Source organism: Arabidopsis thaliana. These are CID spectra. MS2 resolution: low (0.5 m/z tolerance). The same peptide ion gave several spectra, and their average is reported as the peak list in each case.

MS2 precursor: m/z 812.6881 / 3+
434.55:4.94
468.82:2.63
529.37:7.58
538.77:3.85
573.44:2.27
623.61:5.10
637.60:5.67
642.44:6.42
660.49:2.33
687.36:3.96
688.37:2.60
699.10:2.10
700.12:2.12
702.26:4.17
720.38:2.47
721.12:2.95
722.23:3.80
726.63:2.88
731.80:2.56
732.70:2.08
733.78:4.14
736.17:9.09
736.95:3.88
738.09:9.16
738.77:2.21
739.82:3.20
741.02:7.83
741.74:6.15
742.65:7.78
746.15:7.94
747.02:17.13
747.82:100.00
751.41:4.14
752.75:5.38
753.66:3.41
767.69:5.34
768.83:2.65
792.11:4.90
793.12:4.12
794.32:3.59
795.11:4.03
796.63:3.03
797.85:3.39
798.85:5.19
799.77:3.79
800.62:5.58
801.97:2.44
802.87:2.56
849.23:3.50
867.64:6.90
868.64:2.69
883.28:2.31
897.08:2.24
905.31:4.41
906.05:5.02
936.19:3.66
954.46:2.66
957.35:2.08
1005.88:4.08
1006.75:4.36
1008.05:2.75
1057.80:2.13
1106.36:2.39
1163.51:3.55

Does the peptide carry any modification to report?
Yes, as follows: dimethylation on the N-terminus, phosphorylation on S6, phosphorylation on S9, phosphorylation on S12 and dimethylation on K20.

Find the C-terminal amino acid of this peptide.
Lysine (K).

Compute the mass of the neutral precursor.
That works out to 2435.042 Da: (m/z − 1.00728) × 3.

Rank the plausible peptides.
[Dimethyl]-VSRSDS[Phospho]PVS[Phospho]AVS[Phospho]EPQLPEQK[Dimethyl] (confidence 0.85)

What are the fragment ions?
y4 = 529.37, y7 +PQL = 867.64, y9 +S[Phospho]E = 1163.51, b5 = 573.44, y19-H3PO4+++ = 738.09, b10-H3PO4++ = 538.77, b13-H3PO4++ = 736.17, y7 M+1 = 868.64